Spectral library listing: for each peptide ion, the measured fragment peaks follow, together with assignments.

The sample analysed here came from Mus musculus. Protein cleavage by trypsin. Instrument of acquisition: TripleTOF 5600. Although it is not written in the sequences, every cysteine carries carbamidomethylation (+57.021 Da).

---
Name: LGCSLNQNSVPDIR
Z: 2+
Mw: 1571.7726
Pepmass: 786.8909
Mz: [500.285, 288.204, 1042.542, 928.485, 1073.496, 1242.647, 1055.489, 500.303, 2314.974, 288.214, 800.426, 756.330, 1038.461, 1042.493, 1572.399, 1155.597, 686.388, 1055.519, 773.354, 1285.558, 500.316, 599.369, 645.299, 778.383, 784.400, 2011.992, 1073.546, 500.338, 1572.240, 686.360, 175.122, 331.156, 911.465, 1572.324, 800.409, 288.243, 133.045, 309.163, 2296.957, 784.315, 646.281, 887.417, 599.343, 701.832, 870.362, 912.450, 521.270, 1155.654, 678.379, 1398.690, 468.240, 965.473, 996.536, 1055.462, 1286.612, 371.221, 483.260, 686.402, 485.257, 503.254, 578.297, 243.111]
i: [100, 66, 39, 30, 27, 22, 22, 21, 20, 19, 16, 13, 13, 13, 12, 12, 12, 11, 11, 11, 10, 10, 10, 9, 9, 9, 8, 8, 8, 8, 8, 7, 7, 7, 7, 7, 7, 7, 7, 6, 6, 6, 6, 6, 6, 6, 5, 5, 5, 5, 5, 5, 5, 5, 5, 5, 5, 5, 4, 4, 4, 3]
annotation: ["y4", "y2", "y9", "y8", "b10", "y11", "b10-18", null, null, null, "y7", "b7-17", null, null, null, "y10", "y6", null, "b7", null, null, null, "b6", "precursor-17(2+)", null, null, null, null, null, null, "y1", null, "y8-17", null, null, null, null, null, null, null, null, "b8", "y5", "y12(2+)", "b8-17", null, null, null, null, "b13", null, null, null, null, null, null, "y4-17", null, null, null, null, "int. NQ"]
Confidence: 0.99

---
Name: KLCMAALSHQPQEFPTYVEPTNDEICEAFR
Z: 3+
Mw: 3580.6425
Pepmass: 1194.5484
Mz: [1351.613, 2230.995, 1351.555, 1641.773, 2002.968, 1140.542, 1480.652, 1480.582, 1190.979, 1116.047, 1051.507, 2385.349, 1051.539, 1221.528, 1188.868, 1580.702, 1192.690, 676.318, 1254.550, 970.938, 971.453, 924.398, 1579.716, 795.384, 1012.521, 1190.615, 1481.688, 788.409, 869.929, 1190.680, 1494.760, 1196.326, 1140.595, 747.865, 604.308, 920.451, 1353.569, 1494.699, 683.342, 1397.608, 993.473, 1051.965, 1613.768, 682.301, 263.143, 355.167, 366.138, 1579.619, 675.350, 362.171, 570.790, 590.301, 402.220, 322.204, 674.243, 619.344, 502.240, 110.073, 129.102, 258.121, 393.232, 394.217, 466.247, 568.234, 613.273, 685.330]
i: [100, 85, 72, 60, 59, 46, 44, 38, 37, 35, 35, 35, 30, 30, 28, 26, 24, 24, 23, 23, 21, 21, 21, 20, 19, 19, 19, 18, 18, 18, 17, 17, 16, 15, 14, 14, 14, 14, 12, 12, 12, 11, 11, 10, 9, 9, 9, 8, 8, 7, 7, 7, 7, 5, 5, 5, 5, 5, 5, 5, 5, 5, 5, 5, 5, 5]
annotation: ["y11", null, null, "b14", "b17", null, "y12", null, null, "b19(2+)", "b18(2+)", null, null, "y20(2+)", "precursor-17(3+)", null, null, null, "y10", "y16(2+)", null, null, "y13", "y6", "b9", null, null, "b7", "b15(2+)", null, null, null, null, "b13(2+)", null, "b16(2+)", null, "b13", "b12(2+)", "y23(2+)", "b17-17(2+)", null, null, "y5", null, null, null, null, null, "int. PTY", "b10(2+)", null, "b3", null, null, null, null, "imm. H", null, null, "y3", null, null, null, null, null]
Confidence: 0.99